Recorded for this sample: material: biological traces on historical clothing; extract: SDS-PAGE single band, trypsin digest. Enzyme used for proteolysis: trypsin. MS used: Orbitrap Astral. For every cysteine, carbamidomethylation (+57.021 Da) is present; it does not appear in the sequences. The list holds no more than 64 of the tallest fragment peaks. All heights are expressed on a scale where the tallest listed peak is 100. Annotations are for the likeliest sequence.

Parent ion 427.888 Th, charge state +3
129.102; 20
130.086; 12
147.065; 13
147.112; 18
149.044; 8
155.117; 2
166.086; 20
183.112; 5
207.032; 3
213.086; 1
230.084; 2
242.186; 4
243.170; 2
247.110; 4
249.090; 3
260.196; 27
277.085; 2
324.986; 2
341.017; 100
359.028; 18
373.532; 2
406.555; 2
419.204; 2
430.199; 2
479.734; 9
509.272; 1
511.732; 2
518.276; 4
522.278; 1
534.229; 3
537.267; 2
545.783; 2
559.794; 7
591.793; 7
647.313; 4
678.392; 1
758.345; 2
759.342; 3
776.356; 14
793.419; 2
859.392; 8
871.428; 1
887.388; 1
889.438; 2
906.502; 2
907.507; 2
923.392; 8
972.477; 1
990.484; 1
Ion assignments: y1-18 at 129.102, y1-17 at 130.086, y1 at 147.112, b2-64 at 183.112, y2-18 at 242.186, y2-17 at 243.170, b2 at 247.110, y2 at 260.196, precursor-64(3+) at 406.555, internal DRF at 419.204, y8-18(2+) at 509.272, b8(2+) at 511.732, y8(2+) at 518.276, internal DRFD at 534.229, y9-64(2+) at 559.794, y9(2+) at 591.793, y5 at 678.392, y6 at 793.419, y7 at 906.502
Peptide candidates:
1. VM[+15.9949]ELDRFDLK: confident
PTMs: oxidation on M2
Formula: C56H92N14O18S
Calculated monoisotopic mass: 1280.6435 Da
Matched intensity: 34%
Neutral mass: 1280.642 Da